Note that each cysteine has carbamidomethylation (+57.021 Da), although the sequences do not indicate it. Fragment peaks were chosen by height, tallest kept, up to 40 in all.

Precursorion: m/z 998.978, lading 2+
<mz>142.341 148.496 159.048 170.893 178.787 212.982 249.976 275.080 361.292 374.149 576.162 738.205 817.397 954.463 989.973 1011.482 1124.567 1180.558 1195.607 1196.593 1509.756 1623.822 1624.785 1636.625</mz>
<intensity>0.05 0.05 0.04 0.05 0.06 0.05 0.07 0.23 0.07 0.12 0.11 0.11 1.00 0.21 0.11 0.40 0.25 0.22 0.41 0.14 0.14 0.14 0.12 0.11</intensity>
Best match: CNVNGSGIALGHPVGCTGAR
Certainty: 0.90
Modifications: only the fixed ones
Monoisotopic mass: 1995.9367 Da
Intensity explained: 76%
From protein: Acetyl-CoA acetyltransferase (HMP0721_1667, E6MHW2)
Neutral mass: 1995.941 Da
Marked peaks: b2 at 275.080 | b3 at 374.149 | y8 at 817.397 | y9 at 954.463 | p-H2O²⁺ at 989.973 | y10 at 1011.482 | y11 at 1124.567 | b12 at 1180.558 | y12 at 1195.607 | y16 at 1509.756 | y17 at 1623.822

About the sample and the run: Organisms in this study: Anaerostipes caccae and Pseudoramibacter alactolyticus. Proteomics of the chain-elongating bacteria Pseudoramibacter alactolyticus and Anaerostipes caccae grown on lactate with added acetate. For P. alactolyticus, the effect of leaving out acetate on the soluble proteome was also tested by comparing cultures grown on lactate with and without acetate. The sample: material: cells; time: mid-exponential phase. Protein cleavage by trypsin. Setup: Q Exactive, HCD.